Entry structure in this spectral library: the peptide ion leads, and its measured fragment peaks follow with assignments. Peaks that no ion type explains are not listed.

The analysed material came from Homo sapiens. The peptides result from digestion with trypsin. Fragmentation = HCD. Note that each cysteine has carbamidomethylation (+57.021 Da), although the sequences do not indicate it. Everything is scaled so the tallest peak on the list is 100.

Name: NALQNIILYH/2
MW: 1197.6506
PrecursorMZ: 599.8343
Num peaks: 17
101.07 28 imm Q
110.07 92 imm H
136.08 81 imm Y
156.08 100 y1
158.09 76 a2
186.09 79 b2
282.15 17 b3-NH3
299.17 53 b3
319.14 62 y2
341.22 27 internal NII
356.19 16 internal LQN
432.22 46 y3
454.30 14 internal NIIL
545.31 43 y4
658.40 15 y5
772.43 28 y6
883.46 28 y7-NH3
Estimated confidence: high

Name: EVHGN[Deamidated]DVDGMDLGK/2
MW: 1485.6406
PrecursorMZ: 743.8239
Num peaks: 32
110.07 42 imm H
129.10 15 y1-H2O
130.09 6 y1-NH3
147.11 12 y1
186.12 9 y2-H2O
195.09 5 internal HG
201.12 13 a2
204.13 29 y2
229.12 5 b2
317.22 26 y3
348.17 18 b3-H2O
366.18 28 b3
405.19 5 b4-H2O
425.14 6 internal HGN[Deamidated]D
432.24 7 y4
620.31 19 y6
620.76 7 y12-H2O^2
629.77 100 y12^2
635.24 11 b6-H2O
653.25 7 b6
734.31 6 b7-H2O
734.82 45 p-H2O^2
752.31 5 b7
834.39 12 y8
849.33 6 b8-H2O
867.35 6 b8
949.42 5 y9
1064.45 5 y10
1121.48 38 y11
1152.41 9 b11-H2O
1170.44 15 b11
1258.54 6 y12
Estimated confidence: fairly high